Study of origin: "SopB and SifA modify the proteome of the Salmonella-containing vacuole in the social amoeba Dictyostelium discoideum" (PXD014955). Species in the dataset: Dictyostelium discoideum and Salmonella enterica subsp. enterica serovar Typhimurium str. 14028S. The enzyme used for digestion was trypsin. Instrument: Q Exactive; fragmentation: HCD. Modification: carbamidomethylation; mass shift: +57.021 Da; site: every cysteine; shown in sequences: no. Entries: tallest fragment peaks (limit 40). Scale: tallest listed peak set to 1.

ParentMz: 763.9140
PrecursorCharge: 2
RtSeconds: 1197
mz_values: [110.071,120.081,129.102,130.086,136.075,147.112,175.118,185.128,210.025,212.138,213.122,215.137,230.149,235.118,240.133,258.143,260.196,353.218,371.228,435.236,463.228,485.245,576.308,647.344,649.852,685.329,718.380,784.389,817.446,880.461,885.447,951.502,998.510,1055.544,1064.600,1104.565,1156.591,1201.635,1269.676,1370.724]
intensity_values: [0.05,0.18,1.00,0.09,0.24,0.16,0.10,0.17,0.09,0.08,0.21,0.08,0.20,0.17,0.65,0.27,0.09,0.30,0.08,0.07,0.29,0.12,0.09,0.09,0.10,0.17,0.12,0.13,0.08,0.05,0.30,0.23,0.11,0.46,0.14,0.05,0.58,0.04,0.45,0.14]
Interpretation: S(+27.99)LPHIAAVASEYIK, probability 50% or (+27.99)-SLPHIAAVASEYIK, probability 35% or something else, probability 15%
The fragments leave the site open.
Neutral mass: 1525.813 Da
Annotated peaks for the leading candidate: immonium H 110.07, y_1-H2O+ 129.10, y_1-NH3+ 130.09, immonium Y 136.08, y_1+ 147.11, VAS-H2O internal 240.13, VAS internal 258.14, y_2+ 260.20, b_4+ 463.23, b_5+ 576.31, b_6+ 647.34, y_12++ 649.85, b_7+ 718.38, b_8+ 817.45, y_8+ 880.46, y_9+ 951.50, y_10+ 1064.60, b_11+ 1104.57, y_11+ 1201.64